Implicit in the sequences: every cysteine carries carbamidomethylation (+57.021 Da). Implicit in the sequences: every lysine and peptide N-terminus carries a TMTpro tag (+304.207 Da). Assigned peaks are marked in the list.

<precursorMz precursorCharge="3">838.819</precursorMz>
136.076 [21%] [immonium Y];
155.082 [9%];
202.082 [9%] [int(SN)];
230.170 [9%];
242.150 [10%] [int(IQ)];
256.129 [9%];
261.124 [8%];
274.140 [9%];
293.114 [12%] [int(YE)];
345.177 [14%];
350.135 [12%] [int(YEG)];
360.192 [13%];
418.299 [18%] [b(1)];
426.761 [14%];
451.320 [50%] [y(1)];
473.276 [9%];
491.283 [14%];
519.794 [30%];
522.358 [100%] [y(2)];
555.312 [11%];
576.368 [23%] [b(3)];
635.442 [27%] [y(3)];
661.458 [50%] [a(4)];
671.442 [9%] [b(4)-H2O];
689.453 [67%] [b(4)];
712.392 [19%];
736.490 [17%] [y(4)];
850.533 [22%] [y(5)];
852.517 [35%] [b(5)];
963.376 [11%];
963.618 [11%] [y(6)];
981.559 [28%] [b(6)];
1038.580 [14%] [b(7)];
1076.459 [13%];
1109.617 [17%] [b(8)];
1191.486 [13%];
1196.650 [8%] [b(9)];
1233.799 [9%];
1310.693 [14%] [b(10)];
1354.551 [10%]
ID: IGTIYEGASNIQLNTIAK (confidence 99%)
PTMs: only the fixed ones | Monoisotopic mass: 2513.4350 Da | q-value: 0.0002 | Source protein: Short/branched chain specific acyl-CoA dehydrogenase, mitochondrial (Acadsb, Q9DBL1) | Location: 409-426 | Neutral mass: 2513.435 Da

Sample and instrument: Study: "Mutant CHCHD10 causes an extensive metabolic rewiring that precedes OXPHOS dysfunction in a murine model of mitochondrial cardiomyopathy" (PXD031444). Sample species: Mus musculus. Conditions of this sample: material: heart. Digestion: trypsin. Precursors were fragmented using HCD; instrument: Orbitrap Fusion Lumos.